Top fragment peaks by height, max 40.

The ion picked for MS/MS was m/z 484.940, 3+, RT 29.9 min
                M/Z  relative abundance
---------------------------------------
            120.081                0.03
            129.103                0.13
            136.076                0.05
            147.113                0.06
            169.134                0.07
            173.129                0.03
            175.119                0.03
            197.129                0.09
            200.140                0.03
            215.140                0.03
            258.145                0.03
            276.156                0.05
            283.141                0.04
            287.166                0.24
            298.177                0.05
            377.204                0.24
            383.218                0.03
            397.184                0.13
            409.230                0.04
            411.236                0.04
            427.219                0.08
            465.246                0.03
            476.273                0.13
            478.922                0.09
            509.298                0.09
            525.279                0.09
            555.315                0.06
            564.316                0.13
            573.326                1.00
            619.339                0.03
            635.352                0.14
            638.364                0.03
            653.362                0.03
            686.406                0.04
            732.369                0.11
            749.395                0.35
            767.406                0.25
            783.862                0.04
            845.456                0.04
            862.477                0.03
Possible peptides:
1) ELKPGGANIPVTEK	very high
Chemical formula: C64H109N17O21 | Calculated mass: 1451.7984 Da | Matched intensity: 80% | Protein match: E3 ubiquitin-protein ligase HECW2 (HECW2, Q9P2P5) | Residues the ladder does not order: E1-A7
Peak labels: 147.113 y1, 276.156 y2, 377.204 y3, 476.273 y4, 573.326 y5, 287.166 y5++, 686.406 y6, 653.362 b7, 767.406 b8, 129.103 y1-H2O, 258.145 y2-H2O, 555.315 y5-H2O, 564.316 b6-H2O, 635.352 b7-H2O, 749.395 b8-H2O, 862.477 b9-H2O, 215.140 a2, 169.134 int. PV-CO, 197.129 int. PV, 283.141 int. PGGA, 298.177 int. PVT, 397.184 int. PGGAN, 427.219 int. PVTE

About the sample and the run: The sample analysed here came from Homo sapiens. Proteins were cut into peptides with trypsin. The peptide ions were fragmented by HCD.